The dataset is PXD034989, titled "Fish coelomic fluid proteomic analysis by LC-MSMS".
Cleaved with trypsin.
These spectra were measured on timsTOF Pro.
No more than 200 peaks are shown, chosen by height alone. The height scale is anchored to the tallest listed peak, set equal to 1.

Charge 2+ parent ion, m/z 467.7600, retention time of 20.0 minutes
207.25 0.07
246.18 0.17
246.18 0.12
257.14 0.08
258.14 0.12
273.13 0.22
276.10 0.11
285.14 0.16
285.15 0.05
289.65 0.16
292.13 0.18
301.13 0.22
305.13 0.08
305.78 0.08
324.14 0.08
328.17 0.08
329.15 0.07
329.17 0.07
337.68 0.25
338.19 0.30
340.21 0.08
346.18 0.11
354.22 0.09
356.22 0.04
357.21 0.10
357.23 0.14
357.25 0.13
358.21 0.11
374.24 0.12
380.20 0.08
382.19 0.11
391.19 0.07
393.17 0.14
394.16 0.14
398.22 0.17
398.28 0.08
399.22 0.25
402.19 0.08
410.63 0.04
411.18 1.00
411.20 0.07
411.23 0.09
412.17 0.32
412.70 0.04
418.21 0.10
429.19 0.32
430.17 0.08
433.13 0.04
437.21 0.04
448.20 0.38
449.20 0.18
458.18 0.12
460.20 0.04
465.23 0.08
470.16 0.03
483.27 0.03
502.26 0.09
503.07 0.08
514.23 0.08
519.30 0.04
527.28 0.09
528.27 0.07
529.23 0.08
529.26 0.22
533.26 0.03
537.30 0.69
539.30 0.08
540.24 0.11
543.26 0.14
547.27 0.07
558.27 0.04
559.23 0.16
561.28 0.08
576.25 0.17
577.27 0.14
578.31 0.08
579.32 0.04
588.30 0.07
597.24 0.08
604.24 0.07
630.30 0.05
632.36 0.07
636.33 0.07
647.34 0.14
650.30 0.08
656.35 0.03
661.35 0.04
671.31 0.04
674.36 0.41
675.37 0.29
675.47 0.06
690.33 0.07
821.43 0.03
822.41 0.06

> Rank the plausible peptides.
LFHYQVK
Confidence in the match: 0.95

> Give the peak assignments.
246.18 y2, 374.24 y3, 537.30 y4, 674.36 y5, 337.68 y5++, 821.43 y6, 411.23 y6++, 398.22 b3, 561.28 b4, 357.21 y3-NH3, 329.17 y5-NH3++, 380.20 b3-H2O, 675.37 y5 M+1

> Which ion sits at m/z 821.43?
At m/z 821.43: y6, corresponding to the last 6 residues (FHYQVK), charge 1+.

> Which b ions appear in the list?
b3 and b4.

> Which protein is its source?
Lipoprotein lipase (lpl, A0A8K9V5S6, Oncorhynchus mykiss), residues 361 to 367; it is shared, with other genes numbering 6.

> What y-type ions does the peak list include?
y2, y3, y4, y5 and y6.